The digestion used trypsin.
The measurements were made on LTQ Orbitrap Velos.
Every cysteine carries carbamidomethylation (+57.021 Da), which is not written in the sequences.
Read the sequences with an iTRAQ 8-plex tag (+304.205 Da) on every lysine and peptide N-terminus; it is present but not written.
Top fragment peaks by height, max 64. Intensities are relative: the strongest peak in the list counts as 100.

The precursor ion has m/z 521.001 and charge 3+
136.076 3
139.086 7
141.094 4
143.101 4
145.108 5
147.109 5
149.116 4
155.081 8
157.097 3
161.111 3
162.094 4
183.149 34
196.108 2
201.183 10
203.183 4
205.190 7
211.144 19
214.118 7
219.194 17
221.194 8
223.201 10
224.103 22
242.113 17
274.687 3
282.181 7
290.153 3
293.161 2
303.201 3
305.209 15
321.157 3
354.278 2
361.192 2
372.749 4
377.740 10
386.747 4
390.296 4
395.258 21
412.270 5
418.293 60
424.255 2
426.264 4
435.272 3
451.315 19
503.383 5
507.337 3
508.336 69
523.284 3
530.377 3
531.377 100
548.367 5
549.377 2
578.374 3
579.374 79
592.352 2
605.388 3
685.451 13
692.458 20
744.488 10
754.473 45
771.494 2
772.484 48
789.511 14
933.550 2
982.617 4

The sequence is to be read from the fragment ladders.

From precursor m/z 521.001 and charge 3+, the neutral mass comes to 1559.981 Da.

Stepping through the y ions from the C-terminus, beginning from water plus a proton (19.018):
y1 451.315: +432.297 = K(+304.21)
y2 508.336: +57.021 = G
y3 579.374: +71.038 = A
y4 692.458: +113.084 = L/I
y5 789.511: +97.053 = P
The last y ion falls 771.48 short of MH+, which corresponds to a gap that this step does not resolve

Series: b; read from: N-terminus; start: a proton (1.007):
b1 418.293: +417.286 = L/I with the terminal +304.21
b2 531.377: +113.084 = L/I
b4 685.451: +154.074 = a gap that fits G + P (order open)
b5 772.484: +87.033 = S
b7 982.617: +210.133 = a gap that fits L/I + P (order open)
From the final b ion to the full peptide (MH+, water subtracted): 560.36 = a gap that fits K(+304.21) + Q (order open)

The steps fix LL<154.074>SPLAGK, where a mass stands for residues that they leave open. Leu and Ile weigh the same, so both are written L.

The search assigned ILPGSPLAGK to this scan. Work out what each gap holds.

154.074 Da is PG, whose residues add up to 154.074.
The whole peptide comes to 1559.986 Da, against 1559.981 measured.

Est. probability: 0.99
Peak labels:
m/z 155.081: int. PG
m/z 183.149: int. LP-CO
m/z 211.144: int. LP
m/z 224.103: int. PGS-H2O
m/z 242.113: int. PGS
m/z 282.181: int. PLA
m/z 305.209: whole tag
m/z 386.747: y5-NH3++
m/z 390.296: a1
m/z 395.258: y5++
m/z 418.293: b1
m/z 451.315: y1
m/z 503.383: a2
m/z 508.336: y2
m/z 523.284: int. PGSPLA
m/z 531.377: b2
m/z 579.374: y3
m/z 685.451: b4
m/z 692.458: y4
m/z 744.488: a5
m/z 754.473: b5-H2O
m/z 772.484: b5
m/z 789.511: y5
m/z 982.617: b7